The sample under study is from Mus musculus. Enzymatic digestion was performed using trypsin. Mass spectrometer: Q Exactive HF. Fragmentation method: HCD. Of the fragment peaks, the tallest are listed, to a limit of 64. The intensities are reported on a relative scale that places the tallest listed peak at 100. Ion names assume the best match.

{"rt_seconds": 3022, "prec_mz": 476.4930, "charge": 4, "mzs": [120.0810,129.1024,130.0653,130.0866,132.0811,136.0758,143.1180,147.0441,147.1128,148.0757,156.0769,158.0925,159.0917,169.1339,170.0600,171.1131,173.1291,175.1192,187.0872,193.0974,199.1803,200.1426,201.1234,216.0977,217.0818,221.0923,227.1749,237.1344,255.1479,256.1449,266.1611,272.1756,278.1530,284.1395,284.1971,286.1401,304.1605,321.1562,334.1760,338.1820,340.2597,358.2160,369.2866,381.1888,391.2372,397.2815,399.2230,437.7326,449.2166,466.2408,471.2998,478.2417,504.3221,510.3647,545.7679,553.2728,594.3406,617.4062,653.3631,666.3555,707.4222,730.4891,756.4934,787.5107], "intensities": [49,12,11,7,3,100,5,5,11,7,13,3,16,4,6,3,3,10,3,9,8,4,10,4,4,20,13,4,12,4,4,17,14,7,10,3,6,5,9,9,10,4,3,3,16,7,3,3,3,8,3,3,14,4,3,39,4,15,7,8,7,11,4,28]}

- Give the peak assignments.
  120.08 (Imm-F); 136.08 (Imm-Y); 158.09 (y(1)-NH3); 159.09 (Imm-W); 173.13 (int LS-CO); 175.12 (y(1)); 201.12 (int LS); 216.10 (int SQ); 217.08 (int SE); 256.14 (int PW-CO); 266.16 (b(2)); 284.14 (int PW); 321.16 (y(2)-NH3); 338.18 (y(2)); 381.19 (b(6)^2); 437.73 (b(7)^2); 449.22 (y(3)-NH3); 466.24 (y(3)); 478.24 (b(4)); 545.77 (b(9)^2); 553.27 (y(4)); 666.36 (y(5))

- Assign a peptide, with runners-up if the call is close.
  HKPDPWLSEFLSQYR 0.99

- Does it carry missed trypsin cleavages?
  None were missed.

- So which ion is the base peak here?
  It is Imm-Y at m/z 136.0758: the immonium ion of tyrosine.

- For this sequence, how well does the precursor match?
  Theory gives m/z 476.4929; the error is then +0.2 ppm.

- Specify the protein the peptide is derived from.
  Peroxisomal bifunctional enzyme (Ehhadh, Q9DBM2), residues 585 to 599.